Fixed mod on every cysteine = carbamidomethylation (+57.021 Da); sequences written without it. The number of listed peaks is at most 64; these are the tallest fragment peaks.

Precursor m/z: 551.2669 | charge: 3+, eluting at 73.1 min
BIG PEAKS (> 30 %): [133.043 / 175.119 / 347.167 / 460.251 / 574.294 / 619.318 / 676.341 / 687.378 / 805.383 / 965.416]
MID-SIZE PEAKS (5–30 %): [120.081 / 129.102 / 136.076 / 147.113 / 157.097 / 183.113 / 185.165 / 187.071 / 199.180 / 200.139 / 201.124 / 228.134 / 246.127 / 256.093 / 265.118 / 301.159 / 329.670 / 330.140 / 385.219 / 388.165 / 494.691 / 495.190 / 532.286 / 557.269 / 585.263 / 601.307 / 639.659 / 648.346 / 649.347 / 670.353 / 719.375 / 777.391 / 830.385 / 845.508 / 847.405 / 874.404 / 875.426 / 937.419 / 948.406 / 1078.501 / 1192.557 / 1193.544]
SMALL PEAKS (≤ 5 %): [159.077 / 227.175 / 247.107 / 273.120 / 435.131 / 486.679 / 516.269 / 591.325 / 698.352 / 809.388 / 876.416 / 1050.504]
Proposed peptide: RVEFSGECLNLGDR (confidence 99%)
Mods: only the fixed ones
Formula: C68H110N22O24S
Calculated mass: 1650.7784 Da
Matched intensity: 76%
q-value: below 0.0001
Organism: Mus musculus
Precursor neutral mass: 1650.779 Da
Fragment annotation:
120.081,b2-NH3++
133.043,immonium C(cam)
159.077,internal-GE-CO
175.119,y1
187.071,internal-GE
200.139,internal-LN-CO
228.134,internal-LN
273.120,y2-NH3
301.159,b5-H2O++
329.670,b6-H2O++
330.140,y3-NH3
347.167,y3
385.219,b3
388.165,internal-CLN
460.251,y4
532.286,b4
557.269,y5-NH3
574.294,y5
591.325,a5
601.307,b5-H2O
619.318,b5
648.346,a6
670.353,y6-NH3
676.341,b6
687.378,y6
777.391,a7
805.383,b7
830.385,y7-NH3
847.405,y7
937.419,a8
965.416,b8
1050.504,a9
1078.501,b9

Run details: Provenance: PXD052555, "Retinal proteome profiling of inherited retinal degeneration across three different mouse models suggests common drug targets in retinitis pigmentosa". Organism: Mus musculus. Conditions of this sample: material: retina; genotype: Pde6b rd10 homozygous; health: retinitis pigmentosa model; time: postnatal day 38; setting: dark rearing to postnatal day 28, then cyclic light rearing for 9 days; sex: female. Digestion protease: trypsin. Mass spectrometer: Q Exactive. Fragmentation method: HCD.